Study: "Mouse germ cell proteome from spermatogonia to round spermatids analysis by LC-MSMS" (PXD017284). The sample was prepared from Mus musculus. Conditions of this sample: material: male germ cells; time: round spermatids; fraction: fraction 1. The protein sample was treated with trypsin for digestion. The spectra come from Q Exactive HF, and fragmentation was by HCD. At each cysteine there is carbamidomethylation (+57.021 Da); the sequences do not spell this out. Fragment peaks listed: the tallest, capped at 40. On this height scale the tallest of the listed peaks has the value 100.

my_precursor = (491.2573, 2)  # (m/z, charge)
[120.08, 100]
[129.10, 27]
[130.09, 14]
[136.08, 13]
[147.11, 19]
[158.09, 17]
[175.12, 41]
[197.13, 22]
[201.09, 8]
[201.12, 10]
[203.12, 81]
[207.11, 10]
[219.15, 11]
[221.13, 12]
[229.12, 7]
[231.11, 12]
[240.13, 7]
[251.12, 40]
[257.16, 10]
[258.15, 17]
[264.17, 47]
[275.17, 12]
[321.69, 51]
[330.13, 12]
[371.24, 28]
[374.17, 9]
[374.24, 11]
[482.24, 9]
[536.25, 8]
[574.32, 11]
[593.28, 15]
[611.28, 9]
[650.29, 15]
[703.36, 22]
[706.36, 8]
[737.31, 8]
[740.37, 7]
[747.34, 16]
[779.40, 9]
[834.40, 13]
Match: [Gln->pyro-Glu]-QLDDRPVR [98%]
Modified residues: cyclisation to pyroglutamate on the N-terminus
Calculated monoisotopic mass: 980.5039 Da
Precursor error: -4.0 ppm
Cleavages seen: 4 of 7
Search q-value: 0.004
Taxon: Mus musculus
Stretches of unproven order: Q1-D3, P6-V7
Assignments:
[120.08, 100] unassigned
[129.10, 27] unassigned
[130.09, 14] unassigned
[136.08, 13] unassigned
[147.11, 19] unassigned
[158.09, 17] y1-NH3
[175.12, 41] y1
[197.13, 22] a2
[201.09, 8] unassigned
[201.12, 10] unassigned
[203.12, 81] unassigned
[207.11, 10] b2-H2O
[219.15, 11] unassigned
[221.13, 12] unassigned
[229.12, 7] unassigned
[231.11, 12] unassigned
[240.13, 7] unassigned
[251.12, 40] unassigned
[257.16, 10] y2-NH3
[258.15, 17] unassigned
[264.17, 47] y4++
[275.17, 12] unassigned
[321.69, 51] y5++
[330.13, 12] unassigned
[371.24, 28] y3
[374.17, 9] unassigned
[374.24, 11] unassigned
[482.24, 9] unassigned
[536.25, 8] unassigned
[574.32, 11] unassigned
[593.28, 15] unassigned
[611.28, 9] b5
[650.29, 15] unassigned
[703.36, 22] unassigned
[706.36, 8] unassigned
[737.31, 8] unassigned
[740.37, 7] y6-NH3
[747.34, 16] unassigned
[779.40, 9] unassigned
[834.40, 13] unassigned
Likely interfering peptide: FMEAEVQK (2+, m/z 491.24): y1 147.11, y2 275.17, y3 374.24, y5 574.32, y6 703.36, y7 834.40